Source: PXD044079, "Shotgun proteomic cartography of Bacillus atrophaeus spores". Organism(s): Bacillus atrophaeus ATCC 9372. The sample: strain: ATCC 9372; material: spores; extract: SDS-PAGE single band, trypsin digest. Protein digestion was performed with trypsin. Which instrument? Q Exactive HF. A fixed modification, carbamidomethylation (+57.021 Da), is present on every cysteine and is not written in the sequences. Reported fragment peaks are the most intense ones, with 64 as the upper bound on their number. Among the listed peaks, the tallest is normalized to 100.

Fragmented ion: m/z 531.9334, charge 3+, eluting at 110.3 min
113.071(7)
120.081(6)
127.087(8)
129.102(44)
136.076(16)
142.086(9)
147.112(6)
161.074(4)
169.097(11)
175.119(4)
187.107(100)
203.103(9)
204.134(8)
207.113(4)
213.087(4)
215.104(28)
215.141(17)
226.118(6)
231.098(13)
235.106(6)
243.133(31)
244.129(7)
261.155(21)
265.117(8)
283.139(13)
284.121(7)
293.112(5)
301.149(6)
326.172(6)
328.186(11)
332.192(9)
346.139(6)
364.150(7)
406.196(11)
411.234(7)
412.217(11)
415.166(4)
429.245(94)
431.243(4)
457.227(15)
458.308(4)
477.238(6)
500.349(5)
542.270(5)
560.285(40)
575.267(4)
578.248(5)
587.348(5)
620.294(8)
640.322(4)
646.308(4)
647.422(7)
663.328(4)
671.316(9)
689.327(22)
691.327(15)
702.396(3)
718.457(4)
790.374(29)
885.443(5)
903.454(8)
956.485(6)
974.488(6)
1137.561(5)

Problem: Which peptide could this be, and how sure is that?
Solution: DVIEYALTEMPANK - 99%

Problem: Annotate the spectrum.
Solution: 147.11 y1 +K | 261.16 y2 +N | 332.19 y3 +A | 429.25 y4 +P | 560.29 y5 +M | 689.33 y6 +E | 790.37 y7 +T | 903.45 y8 +L | 974.49 y9 +A | 1137.56 y10 +Y | 215.10 b2 +DV | 328.19 b3 +I | 457.23 b4 +E | 620.29 b5 +Y | 691.33 b6 +A | 129.10 y1-H2O | 244.13 y2-NH3 | 411.23 y4-H2O | 412.22 y4-NH3 | 671.32 y6-H2O | 885.44 y8-H2O | 956.49 y9-H2O | 187.11 a2 | 169.10 internal PA | 203.10 internal TE-CO | 207.11 internal YA-CO | 213.09 internal TE-H2O | 231.10 internal TE | 235.11 internal YA | 243.13 internal IE | 265.12 internal EY-CO | 283.14 internal PAN | 293.11 internal EY | 346.14 internal EYA-H2O | 364.15 internal EYA | 406.20 internal IEY | 136.08 Y immonium

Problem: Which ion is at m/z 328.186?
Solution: m/z 328.186 is assigned as b3, that is, the first 3 residues (DVI), charge 1+.